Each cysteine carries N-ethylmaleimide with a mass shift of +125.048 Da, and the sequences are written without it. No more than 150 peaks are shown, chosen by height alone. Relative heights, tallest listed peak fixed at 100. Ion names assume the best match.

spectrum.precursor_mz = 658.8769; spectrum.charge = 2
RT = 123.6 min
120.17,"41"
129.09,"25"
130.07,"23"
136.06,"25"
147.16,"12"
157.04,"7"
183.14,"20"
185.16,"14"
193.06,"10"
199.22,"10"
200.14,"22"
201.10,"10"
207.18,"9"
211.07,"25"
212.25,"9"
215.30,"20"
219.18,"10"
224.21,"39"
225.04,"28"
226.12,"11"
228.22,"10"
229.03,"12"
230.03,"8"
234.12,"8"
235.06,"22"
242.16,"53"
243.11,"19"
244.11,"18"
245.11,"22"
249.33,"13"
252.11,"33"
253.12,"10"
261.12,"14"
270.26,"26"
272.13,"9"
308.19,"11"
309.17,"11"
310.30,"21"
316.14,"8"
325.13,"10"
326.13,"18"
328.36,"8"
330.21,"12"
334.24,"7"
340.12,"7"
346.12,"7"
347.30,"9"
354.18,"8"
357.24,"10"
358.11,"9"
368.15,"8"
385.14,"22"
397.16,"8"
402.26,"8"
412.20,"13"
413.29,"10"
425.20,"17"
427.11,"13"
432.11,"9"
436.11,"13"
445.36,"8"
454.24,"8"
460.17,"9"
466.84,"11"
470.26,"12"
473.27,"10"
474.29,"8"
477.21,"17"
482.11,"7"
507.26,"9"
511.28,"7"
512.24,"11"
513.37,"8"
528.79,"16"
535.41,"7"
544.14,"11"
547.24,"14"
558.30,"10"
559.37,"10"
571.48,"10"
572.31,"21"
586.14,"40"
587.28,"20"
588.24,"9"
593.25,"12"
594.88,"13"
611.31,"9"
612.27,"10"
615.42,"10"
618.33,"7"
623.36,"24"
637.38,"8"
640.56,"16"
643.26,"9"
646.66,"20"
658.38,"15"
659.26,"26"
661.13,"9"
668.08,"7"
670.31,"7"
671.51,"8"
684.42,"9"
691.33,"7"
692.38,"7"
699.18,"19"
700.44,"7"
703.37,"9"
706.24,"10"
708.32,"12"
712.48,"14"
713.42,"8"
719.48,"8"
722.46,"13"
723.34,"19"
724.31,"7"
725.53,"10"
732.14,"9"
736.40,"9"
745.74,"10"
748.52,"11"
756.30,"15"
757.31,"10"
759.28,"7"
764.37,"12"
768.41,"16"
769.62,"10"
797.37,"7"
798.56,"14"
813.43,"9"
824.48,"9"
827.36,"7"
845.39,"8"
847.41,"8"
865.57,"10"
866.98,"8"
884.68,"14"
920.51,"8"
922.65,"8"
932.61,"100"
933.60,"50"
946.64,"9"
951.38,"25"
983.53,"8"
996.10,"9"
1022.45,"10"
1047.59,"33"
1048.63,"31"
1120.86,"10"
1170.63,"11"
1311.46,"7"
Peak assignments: 147.16: y1 | 234.12: y2 | 347.30: y3 | 460.17: y4 | 623.36: y5 | 722.46: y6 | 932.61: y8 | 1047.59: y9 | 157.04: b1 | 270.26: b2 | 385.14: b3 | 482.11: b4 | 1170.63: b10 | 330.21: y3-NH3 | 252.11: b2-H2O | 368.15: b3-NH3 | 242.16: a2 | 357.24: a3 | 454.24: a4 | 129.09: a1 or y1-H2O | 136.06: immonium Y | 933.60: y8 13C
Suggested sequence: (ac)-NLDPLVYLLSK
Confidence: 0.70
Not ruled out: -

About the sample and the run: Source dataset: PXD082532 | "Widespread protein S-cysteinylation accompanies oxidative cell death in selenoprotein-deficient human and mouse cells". Organisms in this study: Homo sapiens and Mus musculus. Recorded for this sample: extract: in-gel tryptic digest. Protease used: trypsin. Data were collected with HCD fragmentation on Orbitrap Fusion Lumos. Low-resolution MS/MS; allow 0.5 m/z on fragment masses.